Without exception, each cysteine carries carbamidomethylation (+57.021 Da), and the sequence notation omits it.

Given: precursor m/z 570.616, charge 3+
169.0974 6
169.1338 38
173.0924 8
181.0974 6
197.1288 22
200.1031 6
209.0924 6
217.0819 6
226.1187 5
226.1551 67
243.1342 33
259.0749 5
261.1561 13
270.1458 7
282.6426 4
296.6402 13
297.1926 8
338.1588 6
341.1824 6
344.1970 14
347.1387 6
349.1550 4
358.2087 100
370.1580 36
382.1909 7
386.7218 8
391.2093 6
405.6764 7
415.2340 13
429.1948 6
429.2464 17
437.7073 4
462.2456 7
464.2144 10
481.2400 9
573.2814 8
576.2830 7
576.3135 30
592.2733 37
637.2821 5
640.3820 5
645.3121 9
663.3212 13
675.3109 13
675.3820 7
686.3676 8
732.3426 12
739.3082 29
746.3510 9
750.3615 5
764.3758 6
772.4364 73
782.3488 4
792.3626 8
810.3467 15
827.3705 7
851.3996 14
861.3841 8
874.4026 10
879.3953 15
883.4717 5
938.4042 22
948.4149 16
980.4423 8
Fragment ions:
169.0974: int. AP
169.1338: int. PV-CO
197.1288: int. PV
200.1031: int. AQ
226.1187: b2-H2O
226.1551: int. PK
261.1561: y2
296.6402: b5²⁺
297.1926: int. APK
341.1824: y3-NH3
344.1970: int. PVF
347.1387: int. QM[Oxidation]A
358.2087: y3
370.1580: b6²⁺
386.7218: y7²⁺
405.6764: b7²⁺
415.2340: int. PVFA
429.2464: y4
464.2144: b4
576.3135: y5
592.2733: b5
640.3820: int. PVFAPK
675.3109: b6-CH4SO
675.3820: y6
739.3082: b6
746.3510: b7-CH4SO
772.4364: y7
782.3488: a7
810.3467: b7
874.4026: b8-CH4SO
883.4717: y8-NH3
938.4042: b8
Rank 1: KDGYQM[Oxidation]AQPVFAPKN
Assignment confidence: 99%
Not ruled out: nothing close
Mods: oxidation on M6
Molecular formula: C76H116N20O23S
Calculated monoisotopic mass: 1708.8243 Da
Explained intensity: 70%
Bonds covered: 10 of 14
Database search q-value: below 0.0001
Taxon: Mus musculus
Order not shown by the fragments: K1-Y4, K14-N15

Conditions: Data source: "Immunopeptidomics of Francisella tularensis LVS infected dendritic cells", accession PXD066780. The workflow contained no protease digestion step. Mass spectrometer: Q Exactive.